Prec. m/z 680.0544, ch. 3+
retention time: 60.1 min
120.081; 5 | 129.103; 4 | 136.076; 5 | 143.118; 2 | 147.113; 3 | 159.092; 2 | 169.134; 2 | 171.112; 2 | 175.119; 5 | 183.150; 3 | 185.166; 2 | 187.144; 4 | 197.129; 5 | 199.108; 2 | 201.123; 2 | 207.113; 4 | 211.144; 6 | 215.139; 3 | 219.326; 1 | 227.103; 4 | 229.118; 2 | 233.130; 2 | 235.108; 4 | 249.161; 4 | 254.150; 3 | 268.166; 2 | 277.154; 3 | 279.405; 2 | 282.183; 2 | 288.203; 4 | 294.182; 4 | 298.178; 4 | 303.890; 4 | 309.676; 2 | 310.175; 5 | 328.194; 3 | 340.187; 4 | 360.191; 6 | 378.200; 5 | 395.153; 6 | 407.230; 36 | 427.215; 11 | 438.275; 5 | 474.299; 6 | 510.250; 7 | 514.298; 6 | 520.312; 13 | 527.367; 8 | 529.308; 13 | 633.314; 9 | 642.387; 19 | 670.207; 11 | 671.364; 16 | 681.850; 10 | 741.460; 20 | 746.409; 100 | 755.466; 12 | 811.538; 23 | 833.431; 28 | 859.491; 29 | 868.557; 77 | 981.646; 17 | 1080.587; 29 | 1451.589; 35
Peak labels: y1-H2O = 129.10, immonium Y = 136.08, y1 = 147.11, a2 = 187.14, b2-H2O = 197.13, b2 = 215.14, int(PLA) = 282.18, b3-H2O = 298.18, y2 = 310.18, int(IPE) = 340.19, y3 = 407.23, y4 = 520.31, y6 = 746.41, y7 = 859.49, b11 = 1080.59
Candidate: ITTPLTDPLAGVIPELPYK
How sure: high
PTMs: none; Precursor error: +0.8 ppm; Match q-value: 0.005; From protein: Mitochondrial-processing peptidase subunit alpha (PPAR00522_LOCUS2556, A0A7S0UQ24); Stretches of unproven order: I1-T2, T3-G11, P14-E15

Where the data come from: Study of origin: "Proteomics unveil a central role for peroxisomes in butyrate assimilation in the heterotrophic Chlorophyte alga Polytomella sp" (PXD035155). Sample source (organism): Polytomella sp. SAG 198.80. Sample details: strain: SAG 198.80; material: cells; medium: HAP medium with acetate (1 gC/L); time: exponential growth phase. The digesting enzyme was trypsin. Measurements were performed with Q Exactive HF as the instrument.